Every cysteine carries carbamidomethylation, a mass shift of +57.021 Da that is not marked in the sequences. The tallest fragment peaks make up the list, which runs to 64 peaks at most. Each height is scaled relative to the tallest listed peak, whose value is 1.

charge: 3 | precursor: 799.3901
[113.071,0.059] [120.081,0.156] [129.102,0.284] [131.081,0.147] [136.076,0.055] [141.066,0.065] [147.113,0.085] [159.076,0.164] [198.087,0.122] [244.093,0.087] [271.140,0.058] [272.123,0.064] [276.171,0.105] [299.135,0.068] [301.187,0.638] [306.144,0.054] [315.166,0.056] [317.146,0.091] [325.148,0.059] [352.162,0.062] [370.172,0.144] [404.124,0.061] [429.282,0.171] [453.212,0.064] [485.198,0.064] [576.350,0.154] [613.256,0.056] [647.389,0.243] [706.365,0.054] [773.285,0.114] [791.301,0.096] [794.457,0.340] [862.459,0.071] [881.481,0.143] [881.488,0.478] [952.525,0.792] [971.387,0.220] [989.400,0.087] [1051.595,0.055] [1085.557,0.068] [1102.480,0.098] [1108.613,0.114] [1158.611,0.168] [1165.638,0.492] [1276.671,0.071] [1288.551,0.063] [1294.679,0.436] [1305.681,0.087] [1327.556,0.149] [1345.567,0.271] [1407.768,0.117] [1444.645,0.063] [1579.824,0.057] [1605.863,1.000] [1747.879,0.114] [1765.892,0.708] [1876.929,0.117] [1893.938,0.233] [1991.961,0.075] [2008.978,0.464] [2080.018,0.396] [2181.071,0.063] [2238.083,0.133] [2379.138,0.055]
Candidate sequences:
1. GTGTAN[Deamidated]QCPTIEGGVASFAFKPGK	60%
2. GTGTANQ[Deamidated]CPTIEGGVASFAFKPGK	35%
Precursor neutral mass: 2395.148 Da
Marked peaks (first sequence): 147.113 (y1) | 301.187 (y3) | 429.282 (y4) | 576.350 (y5) | 647.389 (y6) | 794.457 (y7) | 881.488 (y8) | 952.525 (y9) | 1051.595 (y10) | 1108.613 (y11) | 1165.638 (y12) | 1294.679 (y13) | 1407.768 (y14) | 1605.863 (y16) | 1765.892 (y17) | 1893.938 (y18) | 2008.978 (y19) | 2080.018 (y20) | 2181.071 (y21) | 2238.083 (y22) | 159.076 (b2) | 317.146 (b4) | 791.301 (b8) | 989.400 (b10) | 1102.480 (b11) | 1288.551 (b13) | 1345.567 (b14) | 1444.645 (b15) | 129.102 (y1-H2O) | 1276.671 (y13-H2O) | 1747.879 (y17-H2O) | 1876.929 (y18-NH3) | 1991.961 (y19-NH3) | 141.066 (b2-H2O) | 198.087 (b3-H2O) | 299.135 (b4-H2O) | 370.172 (b5-H2O) | 485.198 (b6-H2O) | 613.256 (b7-H2O) | 773.285 (b8-H2O) | 971.387 (b10-H2O) | 1327.556 (b14-H2O) | 131.081 (a2) | 244.093 (internal-N[Deamidated]Q) | 276.171 (internal-FK) | 306.144 (internal-ASF) | 315.166 (internal-GVAS) | 404.124 (internal-N[Deamidated]QC) | 453.212 (internal-SFAF) | 120.081 (Imm-F)

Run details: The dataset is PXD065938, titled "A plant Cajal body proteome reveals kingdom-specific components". Derived from Nicotiana benthamiana. Experimental condition: material: leaf nuclear fractions and isolated Cajal bodies; extract: fluorescence-activated sorted nuclei and particles, crosslink reversed; method: label-free, Orbitrap Exploris 480, top20 HCD; pooled peak list. The enzyme used for digestion was trypsin. Where isotope peaks gave a fragment's charge, it was converted to its singly charged m/z.